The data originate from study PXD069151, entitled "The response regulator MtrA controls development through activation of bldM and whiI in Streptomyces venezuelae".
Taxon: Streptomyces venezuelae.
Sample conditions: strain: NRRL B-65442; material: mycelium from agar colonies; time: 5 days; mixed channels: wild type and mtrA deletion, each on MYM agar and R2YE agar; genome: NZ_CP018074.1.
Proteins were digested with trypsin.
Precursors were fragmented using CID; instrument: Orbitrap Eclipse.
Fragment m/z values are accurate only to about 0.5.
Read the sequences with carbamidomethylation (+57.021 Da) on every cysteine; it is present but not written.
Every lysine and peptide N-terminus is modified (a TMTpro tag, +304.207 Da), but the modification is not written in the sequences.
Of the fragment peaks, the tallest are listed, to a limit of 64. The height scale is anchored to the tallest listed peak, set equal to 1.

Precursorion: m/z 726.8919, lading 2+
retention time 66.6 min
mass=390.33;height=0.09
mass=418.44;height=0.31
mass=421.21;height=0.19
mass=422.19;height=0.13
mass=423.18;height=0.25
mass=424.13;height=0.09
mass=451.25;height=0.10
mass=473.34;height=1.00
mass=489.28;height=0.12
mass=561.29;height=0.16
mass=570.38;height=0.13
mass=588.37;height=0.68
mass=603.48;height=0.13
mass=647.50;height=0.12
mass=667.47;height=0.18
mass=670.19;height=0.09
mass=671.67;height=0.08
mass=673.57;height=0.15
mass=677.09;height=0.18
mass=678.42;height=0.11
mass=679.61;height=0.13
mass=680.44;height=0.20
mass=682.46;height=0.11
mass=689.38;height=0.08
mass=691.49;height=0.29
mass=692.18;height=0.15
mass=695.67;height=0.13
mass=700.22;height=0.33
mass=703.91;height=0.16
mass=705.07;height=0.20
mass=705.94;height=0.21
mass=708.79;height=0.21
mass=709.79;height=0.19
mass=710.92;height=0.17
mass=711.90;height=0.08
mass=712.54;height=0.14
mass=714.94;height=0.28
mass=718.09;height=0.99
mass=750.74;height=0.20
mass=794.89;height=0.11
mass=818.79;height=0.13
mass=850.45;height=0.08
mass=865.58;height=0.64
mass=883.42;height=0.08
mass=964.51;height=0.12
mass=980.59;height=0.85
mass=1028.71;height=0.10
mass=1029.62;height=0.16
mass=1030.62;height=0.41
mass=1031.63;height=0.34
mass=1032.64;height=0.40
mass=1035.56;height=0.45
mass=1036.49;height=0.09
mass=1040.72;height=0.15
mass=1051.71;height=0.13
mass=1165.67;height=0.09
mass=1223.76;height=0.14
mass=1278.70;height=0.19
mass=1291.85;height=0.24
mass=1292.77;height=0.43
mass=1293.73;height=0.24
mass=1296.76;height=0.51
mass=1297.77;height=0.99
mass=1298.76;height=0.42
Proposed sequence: LANFDDANLR (0.99)
Elemental formula: C57[13C]7H102N16[15N]2O20
Precursor error: -0.1 ppm
Explained intensity: 38%
Bond coverage: 8 of 9
Protein match: Probable cell division protein WhiA (whiA, A0A5P2DGB6)
Protein positions: 224-233
Species: Streptomyces venezuelae
Precursor neutral mass: 1451.769 Da
Marked peaks: y4 = 473.34, precursor-18^2 = 718.09, b6 = 980.59, y5 = 588.37, b5 = 865.58, y9 = 1035.56, b1 = 418.44, b9 = 1278.70, b3 = 603.48, y5-18 = 570.38, b7 = 1051.71, y8 = 964.51, b2 = 489.28, a1 = 390.33, b8 = 1165.67, y9 13C = 1036.49, y7 = 850.45